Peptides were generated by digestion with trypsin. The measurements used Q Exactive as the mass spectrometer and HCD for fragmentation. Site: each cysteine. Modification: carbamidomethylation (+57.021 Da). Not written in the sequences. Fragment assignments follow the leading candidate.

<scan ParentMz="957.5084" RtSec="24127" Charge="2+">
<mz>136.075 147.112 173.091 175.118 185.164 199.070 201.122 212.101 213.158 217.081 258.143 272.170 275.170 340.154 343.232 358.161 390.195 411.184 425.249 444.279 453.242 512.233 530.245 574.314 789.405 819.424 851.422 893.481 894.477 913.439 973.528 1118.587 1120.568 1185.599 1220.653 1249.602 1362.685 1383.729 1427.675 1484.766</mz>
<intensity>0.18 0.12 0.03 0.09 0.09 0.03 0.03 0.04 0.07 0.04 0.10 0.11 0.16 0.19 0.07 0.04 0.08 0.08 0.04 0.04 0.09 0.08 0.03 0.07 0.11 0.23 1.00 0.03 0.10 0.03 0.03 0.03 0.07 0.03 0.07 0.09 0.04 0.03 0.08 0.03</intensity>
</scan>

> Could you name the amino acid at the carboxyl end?
Lysine (K).

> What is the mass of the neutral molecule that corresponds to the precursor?
1913.002 Da [(m/z − 1.00728) × 2].

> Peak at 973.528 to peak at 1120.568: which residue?
They sit 147.040 apart, and that matches methionine (M) with oxidation (residue mass 147.035).

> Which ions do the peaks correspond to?
147.112 → y1
275.170 → y2
390.195 → y3
574.314 → y5
789.405 → y7
973.528 → y9
1120.568 → y10
1249.602 → y11
1362.685 → y12
851.422 → y17^2
213.158 → b2
258.143 → y2-17
1185.599 → y11-64
819.424 → y17-64^2
185.164 → a2
201.122 → internal-LS
212.101 → internal-PGG
453.242 → internal-PGGGAI

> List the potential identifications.
LVPGGGAIEM[Oxidation]ALSQALDQK - confident, 99%

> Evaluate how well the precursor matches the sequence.
Calc. m/z 957.5037, error +4.9 ppm.